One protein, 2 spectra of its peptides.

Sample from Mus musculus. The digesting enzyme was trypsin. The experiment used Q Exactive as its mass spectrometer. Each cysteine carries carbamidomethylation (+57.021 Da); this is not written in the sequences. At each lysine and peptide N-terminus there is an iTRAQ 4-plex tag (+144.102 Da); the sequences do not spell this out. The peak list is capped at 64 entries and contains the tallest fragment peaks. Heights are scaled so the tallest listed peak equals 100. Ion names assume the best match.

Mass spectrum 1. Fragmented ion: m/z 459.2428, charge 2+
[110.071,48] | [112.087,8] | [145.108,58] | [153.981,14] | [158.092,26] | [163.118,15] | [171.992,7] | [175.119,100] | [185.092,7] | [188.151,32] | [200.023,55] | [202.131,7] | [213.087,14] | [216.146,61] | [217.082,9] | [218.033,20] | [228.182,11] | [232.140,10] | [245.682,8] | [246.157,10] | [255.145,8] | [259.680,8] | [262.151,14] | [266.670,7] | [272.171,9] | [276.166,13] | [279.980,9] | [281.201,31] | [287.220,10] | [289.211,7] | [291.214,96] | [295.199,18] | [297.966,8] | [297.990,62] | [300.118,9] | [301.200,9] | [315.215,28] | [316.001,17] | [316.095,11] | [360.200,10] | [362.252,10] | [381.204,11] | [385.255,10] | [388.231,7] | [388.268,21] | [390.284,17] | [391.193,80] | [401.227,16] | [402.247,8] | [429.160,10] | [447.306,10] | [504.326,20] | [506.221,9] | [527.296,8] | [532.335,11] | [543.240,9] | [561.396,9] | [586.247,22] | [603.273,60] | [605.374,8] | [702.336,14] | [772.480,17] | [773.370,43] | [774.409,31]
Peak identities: 175.119 = y1+ +R | 391.193 = y3+ +SE | 506.221 = y4+ +D | 603.273 = y5+ +P | 702.336 = y6+ +V | 216.146 = b1+ +A | 315.215 = b2+ +V | 527.296 = b4+ +PD | 158.092 = y1-NH3+ | 586.247 = y5-NH3+ | 188.151 = a1+ | 287.220 = a2+ | 300.118 = PDS internal | 429.160 = PDSE internal | 112.087 = R-NH3 immonium | 145.108 = cleaved tag
Possible sequences: {"AVPDSER": "98%"}

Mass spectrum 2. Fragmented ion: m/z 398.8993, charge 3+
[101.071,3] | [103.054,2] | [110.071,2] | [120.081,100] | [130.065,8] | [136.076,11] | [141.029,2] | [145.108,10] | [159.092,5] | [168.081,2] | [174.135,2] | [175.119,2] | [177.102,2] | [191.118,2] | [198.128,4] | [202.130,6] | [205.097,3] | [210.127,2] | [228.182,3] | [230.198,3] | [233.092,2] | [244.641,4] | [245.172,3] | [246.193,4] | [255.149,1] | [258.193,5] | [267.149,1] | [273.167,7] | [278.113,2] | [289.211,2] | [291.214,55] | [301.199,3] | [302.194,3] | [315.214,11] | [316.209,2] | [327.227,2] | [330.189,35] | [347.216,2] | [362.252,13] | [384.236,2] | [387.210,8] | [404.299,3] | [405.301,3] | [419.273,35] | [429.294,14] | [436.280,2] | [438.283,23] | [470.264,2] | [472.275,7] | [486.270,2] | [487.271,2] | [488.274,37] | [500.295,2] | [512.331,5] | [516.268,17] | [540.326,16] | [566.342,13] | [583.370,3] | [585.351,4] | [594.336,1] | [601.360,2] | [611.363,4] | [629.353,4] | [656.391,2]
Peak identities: 291.214 = y1+ +K | 362.252 = y2+ +A | 419.273 = y3+ +G | 566.342 = y4+ +F | 202.130 = b1+ +G | 273.167 = b2+ +A | 330.189 = b3+ +G | 516.268 = b4+ +W | 629.353 = b5+ +L | 174.135 = a1+ | 245.172 = a2+ | 302.194 = a3+ | 488.274 = a4+ | 601.360 = a5+ | 177.102 = FG-CO internal | 205.097 = FG internal | 120.081 = F immonium | 159.092 = W immonium | 145.108 = cleaved tag
Possible sequences: {"GAGWLFGAK": "99%"}

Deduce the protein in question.
Serine/threonine-protein phosphatase 6 catalytic subunit (Ppp6c, Q9CQR6).

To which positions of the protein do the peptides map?
GAGWLFGAK (211-219), AVPDSER (287-293).

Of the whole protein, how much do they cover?
Covered: 16 of 305 residues = 5%.